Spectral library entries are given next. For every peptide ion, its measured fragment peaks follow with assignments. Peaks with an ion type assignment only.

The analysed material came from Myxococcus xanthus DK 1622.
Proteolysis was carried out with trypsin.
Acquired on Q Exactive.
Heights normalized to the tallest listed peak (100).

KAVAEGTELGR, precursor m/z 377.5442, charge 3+
84.05 30 immonium E-H2O
84.08 100 immonium K-NH3
86.10 41 immonium L/I
102.06 43 immonium E
112.09 7 immonium R-NH3
158.09 11 y1-NH3
175.12 31 y1
183.11 5 b2-NH3
215.11 12 y2-NH3
232.14 54 y2
299.21 9 b3
307.67 7 y6-H2O^2
345.22 56 y3
353.22 4 b4-NH3
370.25 17 b4
456.26 16 y4-H2O
474.27 31 y4
499.29 8 b5
556.31 8 b6
614.32 9 y6-H2O
632.33 7 y6
639.34 6 b7-H2O
743.37 6 y7-H2O
814.41 10 y8-H2O
Posterior probability: 0.99

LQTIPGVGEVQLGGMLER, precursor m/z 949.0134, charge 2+
155.08 3 internal-PG
175.12 12 y1
212.10 5 internal-QT-H2O
225.12 5 b2-NH3
230.11 2 internal-QT
242.15 28 b2
254.15 4 internal-PGV
299.17 7 internal-QLG
325.19 43 b3-H2O
326.17 3 b3-NH3
343.20 35 b3
367.23 5 internal-IPGV
438.27 13 b4-H2O
662.33 7 y6
721.38 32 y14^2
775.41 4 y7
903.47 6 y8
1002.54 6 y9
1131.59 2 y10
1188.60 17 y11
1344.69 6 y13
1424.71 2 y14-NH3
1441.75 100 y14
1655.89 7 y16
Posterior probability: 0.99

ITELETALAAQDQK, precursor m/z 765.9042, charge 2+
129.10 33 y1-H2O
130.09 11 y1-NH3
147.11 25 y1
187.14 45 a2
197.13 86 b2-H2O
200.10 6 internal-AQ
203.10 7 internal-TE-CO
213.09 12 internal-TE-H2O
215.14 72 b2
231.10 43 internal-TE
243.13 31 internal-EL
257.16 14 y2-H2O
258.14 21 y2-NH3
275.17 28 y2
326.17 100 b3-H2O
344.18 73 b3
390.20 33 y3
415.22 8 internal-LETA
457.27 7 b4
473.22 24 internal-TELE
500.25 12 y4-H2O
501.23 13 y4-NH3
518.26 28 y4
589.29 82 y5
660.33 78 y6
773.41 61 y7
844.45 51 y8
945.50 91 y9
1056.53 7 y10-H2O
1074.54 59 y10
1187.63 32 y11
1316.66 19 y12
Posterior probability: 0.99

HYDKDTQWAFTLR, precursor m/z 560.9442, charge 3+
120.08 70 immonium F
136.08 73 immonium Y
158.09 16 y1-NH3
159.09 75 immonium W
175.12 100 y1
273.13 17 a2
288.20 11 y2
301.13 17 b2
389.25 13 y3
416.16 11 b3
536.32 43 y4
607.36 58 y5
793.43 41 y6
Posterior probability: 0.99

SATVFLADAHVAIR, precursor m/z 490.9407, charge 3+
110.07 60 immonium H
120.08 100 immonium F
131.08 82 a2
155.08 14 internal-AT-H2O
158.09 10 y1-NH3
159.08 50 b2
173.09 14 internal-AT
173.13 67 internal-TV-CO
175.12 51 y1
183.11 14 internal-TV-H2O
201.12 59 internal-TV
209.10 9 internal-AH
219.15 18 internal-VF-CO
233.16 57 internal-FL-CO
242.11 40 b3-H2O
247.14 17 internal-VF
260.13 20 b3
261.16 22 internal-FL
298.19 17 y5^2
300.15 11 internal-LAD
333.70 21 y6^2
359.24 19 y3
426.74 40 y8^2
458.31 26 y4
483.28 41 y9^2
556.81 30 y10^2
595.37 18 y5
666.40 32 y6
781.43 31 y7
852.47 63 y8
965.55 21 y9
Posterior probability: 0.99

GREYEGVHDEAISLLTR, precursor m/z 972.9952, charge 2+
175.12 96 y1
214.13 13 b2
622.27 11 b11^2
635.28 49 b5
678.81 11 b12^2
713.33 15 b13-H2O^2
722.33 9 b13^2
769.86 8 b14-H2O^2
902.53 88 y8
944.48 10 y16^2
963.99 49 precursor-H2O^2
964.47 89 precursor-NH3^2
1017.55 11 y9
1043.45 100 b9
1172.50 9 b10
1310.70 51 y12
1602.81 10 y14
Posterior probability: 0.99